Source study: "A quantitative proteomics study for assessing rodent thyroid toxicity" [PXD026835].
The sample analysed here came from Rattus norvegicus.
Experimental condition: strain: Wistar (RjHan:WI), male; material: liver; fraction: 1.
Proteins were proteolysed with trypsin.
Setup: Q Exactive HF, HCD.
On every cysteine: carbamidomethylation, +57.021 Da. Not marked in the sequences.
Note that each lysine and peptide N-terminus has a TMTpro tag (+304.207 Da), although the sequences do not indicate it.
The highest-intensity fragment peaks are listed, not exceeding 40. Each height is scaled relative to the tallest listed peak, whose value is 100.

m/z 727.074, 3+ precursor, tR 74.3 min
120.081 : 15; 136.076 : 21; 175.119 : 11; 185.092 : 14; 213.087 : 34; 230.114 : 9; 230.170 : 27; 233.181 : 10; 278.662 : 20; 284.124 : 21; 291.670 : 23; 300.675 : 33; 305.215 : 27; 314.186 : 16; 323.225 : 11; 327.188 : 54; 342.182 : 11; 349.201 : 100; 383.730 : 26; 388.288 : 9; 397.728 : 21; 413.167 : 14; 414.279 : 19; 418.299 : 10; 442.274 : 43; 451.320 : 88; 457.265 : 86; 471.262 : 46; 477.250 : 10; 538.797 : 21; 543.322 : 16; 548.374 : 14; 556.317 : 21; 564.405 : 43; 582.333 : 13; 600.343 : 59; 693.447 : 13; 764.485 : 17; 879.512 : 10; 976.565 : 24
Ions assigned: 451.320 (y1+ +K); 564.405 (y2+ +L); 693.447 (y3+ +E); 764.485 (y4+ +A); 879.512 (y5+ +D); 976.565 (y6+ +P); 442.274 (b1+ +H); 543.322 (b2+ +T); 600.343 (b3+ +G); 300.675 (b3++); 349.201 (b4++ +P); 397.728 (b5++ +P); 471.262 (b6++ +F); 582.333 (b3-H2O+); 291.670 (b3-H2O++); 414.279 (a1+); 185.092 (int PD-CO); 213.087 (int PD); 284.124 (int PDA); 342.182 (int PPF); 413.167 (int PDAE); 120.081 (immonium F); 136.076 (immonium Y); 305.215 (intact tag)
Best candidate: HTGPPFYVPDAELK
Chance of being right: 99%
Not ruled out: -
Mods: only the fixed ones
Molecular formula: C90[13C]14H157N19[15N]4O27
Matched intensity: 67%
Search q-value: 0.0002
Precursor neutral mass: 2178.200 Da
Residues whose order the peaks leave open: Y7-V8